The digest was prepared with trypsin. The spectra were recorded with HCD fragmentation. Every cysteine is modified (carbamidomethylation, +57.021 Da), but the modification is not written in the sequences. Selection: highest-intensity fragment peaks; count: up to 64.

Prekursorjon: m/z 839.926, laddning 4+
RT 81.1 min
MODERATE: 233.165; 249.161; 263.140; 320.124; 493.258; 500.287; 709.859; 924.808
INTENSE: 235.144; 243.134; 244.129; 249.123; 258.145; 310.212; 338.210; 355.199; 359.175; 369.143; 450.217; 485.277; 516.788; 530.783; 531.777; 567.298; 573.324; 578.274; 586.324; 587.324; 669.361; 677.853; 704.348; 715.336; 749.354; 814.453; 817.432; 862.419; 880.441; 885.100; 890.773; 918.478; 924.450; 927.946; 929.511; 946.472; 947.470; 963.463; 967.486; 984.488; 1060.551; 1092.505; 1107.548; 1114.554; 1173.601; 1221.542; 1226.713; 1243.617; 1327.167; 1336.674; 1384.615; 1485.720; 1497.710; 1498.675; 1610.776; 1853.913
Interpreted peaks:
450.217,y4
578.274,y5
715.336,y6
862.419,y7
963.463,y8
1092.505,y9
1221.542,y10
1384.615,y11
1497.710,y12
749.354,y12^2
1610.776,y13
1853.913,y16
890.773,y23^3
924.450,y24^3
338.210,b3
485.277,b4
586.324,b5
244.129,y2-18
1107.548,y19-18^2
1327.167,y23-17^2
669.361,b6-18
880.441,b8-18
310.212,a3
249.123,int(FT)
258.145,int(ISG)
493.258,int(LNQH)
704.348,int(PNLNQH)
Plausible peptides:
1. [-17.0265]-QLLFTTPNLNQHISGVILYEETFHQSTDK (prob. 0.99)
Modifications: cyclisation to pyroglutamate on the N-terminus
Theoretical neutral mass: 3355.6725 Da
Backbone bonds with an ion: 15 of 28
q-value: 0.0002
Observed mass: 3355.675 Da
Residues whose order the peaks leave open: Q1-L3, P7-I13, S14-V16, S26-K29